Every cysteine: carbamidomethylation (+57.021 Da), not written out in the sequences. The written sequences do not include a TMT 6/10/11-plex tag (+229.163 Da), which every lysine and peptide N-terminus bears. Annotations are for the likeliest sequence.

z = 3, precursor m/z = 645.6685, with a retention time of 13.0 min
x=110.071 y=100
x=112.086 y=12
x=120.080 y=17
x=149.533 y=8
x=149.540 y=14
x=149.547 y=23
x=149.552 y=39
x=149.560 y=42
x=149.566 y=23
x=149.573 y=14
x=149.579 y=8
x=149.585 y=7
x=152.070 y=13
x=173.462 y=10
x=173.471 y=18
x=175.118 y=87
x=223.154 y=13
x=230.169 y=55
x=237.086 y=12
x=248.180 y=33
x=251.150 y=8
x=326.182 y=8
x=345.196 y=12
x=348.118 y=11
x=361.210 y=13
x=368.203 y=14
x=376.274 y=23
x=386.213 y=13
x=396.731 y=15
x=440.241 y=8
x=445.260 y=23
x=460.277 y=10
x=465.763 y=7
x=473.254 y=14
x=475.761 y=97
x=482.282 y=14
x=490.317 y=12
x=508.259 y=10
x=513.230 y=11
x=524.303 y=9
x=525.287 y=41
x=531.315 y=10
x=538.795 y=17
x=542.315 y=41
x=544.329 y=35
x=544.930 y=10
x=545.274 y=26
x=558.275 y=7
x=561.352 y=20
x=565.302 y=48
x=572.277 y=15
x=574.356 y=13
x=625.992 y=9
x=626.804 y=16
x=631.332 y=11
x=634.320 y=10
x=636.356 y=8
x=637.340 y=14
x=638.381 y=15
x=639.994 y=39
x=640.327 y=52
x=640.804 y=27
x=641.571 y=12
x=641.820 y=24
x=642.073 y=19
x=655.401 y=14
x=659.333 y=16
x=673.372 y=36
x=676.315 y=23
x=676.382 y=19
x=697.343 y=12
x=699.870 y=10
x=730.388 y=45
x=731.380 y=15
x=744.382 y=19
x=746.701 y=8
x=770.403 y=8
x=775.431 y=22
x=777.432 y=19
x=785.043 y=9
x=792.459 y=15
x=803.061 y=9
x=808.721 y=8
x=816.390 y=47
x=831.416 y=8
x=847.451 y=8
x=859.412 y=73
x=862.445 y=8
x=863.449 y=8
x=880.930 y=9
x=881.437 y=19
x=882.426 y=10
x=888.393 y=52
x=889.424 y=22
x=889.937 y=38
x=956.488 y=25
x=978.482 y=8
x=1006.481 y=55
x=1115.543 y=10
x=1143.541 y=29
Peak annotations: y1 at 175.118; y3 at 445.260; y4 at 542.315; y5 at 655.401; y6 at 792.459; y6++ at 396.731; y8++ at 538.795; b2 at 473.254; b3 at 659.333; b5 at 859.412; b6 at 1006.481; b7 at 1143.541; b7++ at 572.277; b8++ at 640.804; b9++ at 697.343; y4-H2O at 524.303; y4-NH3 at 525.287; y6-NH3 at 775.431; a3 at 631.332; a5 at 831.416; a6 at 978.482; a7 at 1115.543; p-NH3+++ at 639.994; internal-PNR at 368.203; imm. H at 110.071; imm. R-NH3 at 112.086; imm. F at 120.080; intact tag at 230.169; p-NH3+++ iso1 at 640.327
Best match: NEWAEFHHIPNRR, firm, 99%
Modified residues: only the fixed ones | Elemental formula: C84[13C]4H128N27[15N]O22 | Cleavages seen: 9 of 12 | Organism: Chaetomium thermophilum | Order not fixed by the main ion series: N1-E2, A4-E5, N11-R12

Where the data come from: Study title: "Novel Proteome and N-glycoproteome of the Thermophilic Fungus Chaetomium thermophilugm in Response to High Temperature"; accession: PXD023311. The analysed material came from Thermochaetoides thermophila. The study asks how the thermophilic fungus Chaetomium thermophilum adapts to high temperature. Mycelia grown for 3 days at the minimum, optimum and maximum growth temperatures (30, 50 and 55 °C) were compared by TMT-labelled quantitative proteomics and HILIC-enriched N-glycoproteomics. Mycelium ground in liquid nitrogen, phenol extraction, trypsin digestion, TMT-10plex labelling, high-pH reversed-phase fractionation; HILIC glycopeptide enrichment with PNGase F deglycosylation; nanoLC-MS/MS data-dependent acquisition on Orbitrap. The sample: strain: CGMCC 3.17990; material: mycelium; medium: CCM medium; time: 3 days growth; temperature: 30, 50 and 55 °C mixed in one TMT set; fraction: 9. Protease for the digest: trypsin. Fragment spectra were generated by HCD and measured on Q Exactive Plus.